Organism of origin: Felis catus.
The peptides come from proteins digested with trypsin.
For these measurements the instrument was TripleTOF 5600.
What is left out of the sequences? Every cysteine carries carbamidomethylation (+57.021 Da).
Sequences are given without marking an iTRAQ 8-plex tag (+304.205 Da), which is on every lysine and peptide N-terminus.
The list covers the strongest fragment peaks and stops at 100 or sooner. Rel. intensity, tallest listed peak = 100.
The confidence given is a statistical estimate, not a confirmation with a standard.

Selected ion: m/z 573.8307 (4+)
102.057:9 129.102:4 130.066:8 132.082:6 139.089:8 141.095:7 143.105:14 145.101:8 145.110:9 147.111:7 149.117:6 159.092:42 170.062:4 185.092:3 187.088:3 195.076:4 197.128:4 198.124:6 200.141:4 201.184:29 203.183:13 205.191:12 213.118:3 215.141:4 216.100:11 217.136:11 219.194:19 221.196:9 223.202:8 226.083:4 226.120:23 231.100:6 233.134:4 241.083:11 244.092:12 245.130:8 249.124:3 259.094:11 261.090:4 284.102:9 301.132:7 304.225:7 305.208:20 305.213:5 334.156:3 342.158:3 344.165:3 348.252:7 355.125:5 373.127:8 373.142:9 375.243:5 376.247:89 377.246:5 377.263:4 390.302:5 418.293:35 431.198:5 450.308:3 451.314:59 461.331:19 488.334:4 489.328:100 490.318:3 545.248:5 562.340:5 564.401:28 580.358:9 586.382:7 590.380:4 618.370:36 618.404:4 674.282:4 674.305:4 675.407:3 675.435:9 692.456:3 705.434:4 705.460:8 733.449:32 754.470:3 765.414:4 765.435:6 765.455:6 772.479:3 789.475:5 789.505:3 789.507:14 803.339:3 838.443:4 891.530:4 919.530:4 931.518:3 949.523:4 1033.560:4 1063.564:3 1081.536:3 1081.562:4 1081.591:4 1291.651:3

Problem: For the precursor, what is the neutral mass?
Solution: Evaluating 4 × (m/z − 1.00728) gives 2291.294 Da.

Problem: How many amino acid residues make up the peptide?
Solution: The peptide has 14 residues.

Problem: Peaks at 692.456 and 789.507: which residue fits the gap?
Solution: The gap amounts to 97.051; the matching residue is proline (P) at residue mass 97.053.

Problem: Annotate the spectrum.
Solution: 451.314 y1 +K, 564.401 y2 +I, 692.456 y3 +Q, 789.507 y4 +P, 376.247 b1 +A, 489.328 b2 +L, 586.382 b3 +P, 733.449 b4 +F, 919.530 b5 +W, 1033.560 b6 +N, 1291.651 b8 +EE, 675.435 y3-NH3, 772.479 y4-NH3, 348.252 a1, 461.331 a2, 705.460 a4, 891.530 a5, 197.128 int. VP, 244.092 int. NE, 545.248 int. PFWN, 159.092 Imm-W, 305.208 cleaved tag

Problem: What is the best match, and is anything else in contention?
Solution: ALPFWNEEIVPQIK
Est. probability: 99%
Competing matches: none

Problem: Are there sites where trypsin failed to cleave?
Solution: No missed sites.

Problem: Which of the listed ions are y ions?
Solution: y1, y2, y3 and y4.